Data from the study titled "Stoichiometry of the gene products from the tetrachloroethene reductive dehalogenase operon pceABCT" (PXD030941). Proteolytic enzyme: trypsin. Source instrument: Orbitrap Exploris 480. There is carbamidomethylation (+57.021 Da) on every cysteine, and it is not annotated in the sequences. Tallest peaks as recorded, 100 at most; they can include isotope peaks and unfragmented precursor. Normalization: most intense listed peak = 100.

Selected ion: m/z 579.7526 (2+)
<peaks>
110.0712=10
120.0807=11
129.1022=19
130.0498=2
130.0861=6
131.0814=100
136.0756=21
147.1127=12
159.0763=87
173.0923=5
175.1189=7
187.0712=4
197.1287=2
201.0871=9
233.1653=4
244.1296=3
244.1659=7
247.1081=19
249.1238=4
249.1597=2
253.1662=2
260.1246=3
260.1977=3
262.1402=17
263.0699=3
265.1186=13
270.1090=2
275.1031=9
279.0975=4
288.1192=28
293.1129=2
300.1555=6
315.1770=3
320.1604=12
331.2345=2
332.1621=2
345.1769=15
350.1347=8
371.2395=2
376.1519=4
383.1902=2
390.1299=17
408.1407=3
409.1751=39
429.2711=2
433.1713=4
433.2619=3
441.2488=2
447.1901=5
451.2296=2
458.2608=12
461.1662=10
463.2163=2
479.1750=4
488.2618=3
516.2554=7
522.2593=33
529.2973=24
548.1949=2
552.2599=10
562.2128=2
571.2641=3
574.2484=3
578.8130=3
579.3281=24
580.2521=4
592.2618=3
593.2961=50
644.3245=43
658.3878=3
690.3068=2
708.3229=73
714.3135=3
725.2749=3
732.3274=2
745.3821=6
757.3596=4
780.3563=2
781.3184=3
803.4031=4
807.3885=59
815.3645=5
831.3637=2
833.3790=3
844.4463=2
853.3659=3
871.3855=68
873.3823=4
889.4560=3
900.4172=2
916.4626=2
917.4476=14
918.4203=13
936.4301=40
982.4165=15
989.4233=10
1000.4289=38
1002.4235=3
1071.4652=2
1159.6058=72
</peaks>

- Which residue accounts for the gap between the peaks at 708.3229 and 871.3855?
  The match is tyrosine (Y): gap 163.0626, residue mass 163.0633.

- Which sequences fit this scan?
  1. SAEYDALM(+15.99)DK (confident, 99%)

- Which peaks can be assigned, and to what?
  129.1022 (y1-H2O) | 130.0861 (y1-NH3) | 131.0814 (a2) | 136.0756 (immonium Y) | 147.1127 (y1) | 159.0763 (b2) | 173.0923 (int. AE-CO) | 187.0712 (int. DA) | 201.0871 (int. AE) | 244.1296 (y2-H2O) | 260.1246 (a3) | 262.1402 (y2) | 263.0699 (int. M(+15.99)D) | 265.1186 (int. EY-CO) | 270.1090 (b3-H2O) | 275.1031 (int. EY-H2O) | 279.0975 (int. YD) | 288.1192 (b3) | 293.1129 (int. EY) | 300.1555 (int. DAL) | 332.1621 (int. ALM(+15.99)) | 345.1769 (y3-CH4SO) | 350.1347 (int. YDA) | 376.1519 (int. LM(+15.99)D) | 390.1299 (int. EYD-H2O) | 408.1407 (int. EYD) | 409.1751 (y3) | 433.1713 (b4-H2O) | 447.1901 (int. DALM(+15.99)) | 458.2608 (y4-CH4SO) | 463.2163 (int. YDAL) | 479.1750 (int. AEYD) | 522.2593 (y4) | 529.2973 (y5-CH4SO) | 548.1949 (b5-H2O) | 593.2961 (y5) | 644.3245 (y6-CH4SO) | 690.3068 (y6-H2O) | 708.3229 (y6) | 807.3885 (y7-CH4SO) | 871.3855 (y7) | 936.4301 (y8-CH4SO) | 982.4165 (y8-H2O) | 1000.4289 (y8) | 1071.4652 (y9)

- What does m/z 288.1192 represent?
  m/z 288.1192 = b3; the first 3 residues (SAE), charge 1+.